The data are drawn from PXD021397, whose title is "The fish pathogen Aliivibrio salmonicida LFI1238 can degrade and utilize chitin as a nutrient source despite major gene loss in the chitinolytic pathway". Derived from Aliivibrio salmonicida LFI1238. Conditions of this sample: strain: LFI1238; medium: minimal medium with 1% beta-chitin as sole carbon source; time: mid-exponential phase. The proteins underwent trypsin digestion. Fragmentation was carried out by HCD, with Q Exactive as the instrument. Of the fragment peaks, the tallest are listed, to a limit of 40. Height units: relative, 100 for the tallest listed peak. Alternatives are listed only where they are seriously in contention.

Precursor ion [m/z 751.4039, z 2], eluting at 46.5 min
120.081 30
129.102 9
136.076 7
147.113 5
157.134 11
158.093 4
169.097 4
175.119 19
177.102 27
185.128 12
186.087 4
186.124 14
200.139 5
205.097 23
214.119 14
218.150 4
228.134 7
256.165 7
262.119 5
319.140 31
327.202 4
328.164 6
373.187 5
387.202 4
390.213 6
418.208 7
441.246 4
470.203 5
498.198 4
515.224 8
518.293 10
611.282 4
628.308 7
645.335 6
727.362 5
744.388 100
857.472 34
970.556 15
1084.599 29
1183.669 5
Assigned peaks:
y1 +R	175.119
y4 +TLE	518.293
y6 +PE	744.388
y7 +I	857.472
y8 +L	970.556
y9 +N	1084.599
y10 +V	1183.669
b2 +GF	205.097
b3 +N	319.140
b4 +V	418.208
b6 +NL	645.335
y1-NH3	158.093
y6-NH3	727.362
b5-NH3	515.224
b6-NH3	628.308
a2	177.102
a4	390.213
NV-CO internal	186.124
NL-CO internal	200.139
NV internal	214.119
NL internal	228.134
FN internal	262.119
VNL internal	327.202
NVN internal	328.164
NVNL internal	441.246
Imm-F	120.081
Candidate sequences: {"GFNVNLIPETLER": "firm"}
Chemical formula: C67H108N18O21
Precursor error: -0.3 ppm
Share of listed intensity explained: 83%
Backbone bonds with an ion: 8 of 12
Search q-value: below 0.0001
Protein match: Riboflavin synthase (ribE, B6EKI2)
Protein positions: 155-167
Observed mass: 1500.793 Da